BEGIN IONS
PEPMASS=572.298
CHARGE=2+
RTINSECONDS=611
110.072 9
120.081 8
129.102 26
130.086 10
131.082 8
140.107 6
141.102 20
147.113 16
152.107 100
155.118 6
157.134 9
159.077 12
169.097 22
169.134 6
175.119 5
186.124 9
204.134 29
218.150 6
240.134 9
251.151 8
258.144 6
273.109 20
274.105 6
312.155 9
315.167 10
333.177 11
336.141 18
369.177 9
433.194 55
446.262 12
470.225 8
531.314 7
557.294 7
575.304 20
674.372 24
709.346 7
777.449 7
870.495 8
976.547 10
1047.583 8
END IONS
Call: TGDK[Crotonyl]VELEGK - confident, 99%
Chemical formula: C49H82N12O19
Monoisotopic mass: 1142.5819 Da
Bond coverage: 8 of 9
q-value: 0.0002
From protein: Integration host factor subunit beta (ihfB, P0A6Y3)
Observed mass: 1142.581 Da
Residues the ladder does not order: T1-G2
Peak labels: y1-H2O at 129.102, y1-NH3 at 130.086, a2 at 131.082, y1 at 147.113, b2 at 159.077, y2-H2O at 186.124, y2 at 204.134, b3 at 274.105, y3-H2O at 315.167, y3 at 333.177, internal GDK[Crotonyl] at 369.177, y4 at 446.262, b4 at 470.225, y5-H2O at 557.294, y5 at 575.304, y6 at 674.372, y7 at 870.495

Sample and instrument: The sample was obtained from Escherichia coli. The protease here was trypsin. Instrument and fragmentation method: Q Exactive, HCD.